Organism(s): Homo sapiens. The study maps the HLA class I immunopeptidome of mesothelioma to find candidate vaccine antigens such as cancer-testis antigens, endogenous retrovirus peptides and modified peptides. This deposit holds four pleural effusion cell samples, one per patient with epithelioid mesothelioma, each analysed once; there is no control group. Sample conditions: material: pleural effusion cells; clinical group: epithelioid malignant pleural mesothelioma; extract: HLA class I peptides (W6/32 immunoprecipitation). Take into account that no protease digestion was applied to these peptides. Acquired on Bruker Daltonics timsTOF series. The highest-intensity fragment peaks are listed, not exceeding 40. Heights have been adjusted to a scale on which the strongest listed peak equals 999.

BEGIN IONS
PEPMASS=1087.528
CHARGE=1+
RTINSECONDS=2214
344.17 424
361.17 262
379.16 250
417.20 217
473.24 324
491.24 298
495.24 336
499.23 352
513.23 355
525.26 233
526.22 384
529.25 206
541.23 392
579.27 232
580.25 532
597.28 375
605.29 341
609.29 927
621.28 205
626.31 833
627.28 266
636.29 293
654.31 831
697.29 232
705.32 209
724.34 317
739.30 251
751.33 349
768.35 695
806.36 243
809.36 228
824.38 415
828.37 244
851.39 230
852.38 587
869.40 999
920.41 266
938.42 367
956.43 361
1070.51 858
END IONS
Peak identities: {"869.40": "b7+", "1070.51": "prec-NH3+", "626.31": "a5+", "654.31": "b5+", "768.35": "b6+", "852.38": "b7-NH3+", "580.25": "y5-NH3+", "344.17": "b3+", "541.23": "internal ETFY", "526.22": "internal TFYN", "597.28": "y5+", "938.42": "b8-H2O+", "956.43": "b8+", "751.33": "b6-NH3+", "473.24": "b4-H2O+", "491.24": "b4+", "636.29": "b5-H2O+", "379.16": "internal YNT", "828.37": "y7-NH3+", "579.27": "y5-H2O+", "851.39": "b7-H2O+", "417.20": "y4-NH3+"}
Assignment: IETFYNTSI
Match confidence: 95%
PTMs: none
Elemental formula: C50H74N10O17
Bond coverage: 6 of 8
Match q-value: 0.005
Organism: Homo sapiens
Residues the ladder does not order: I1-T3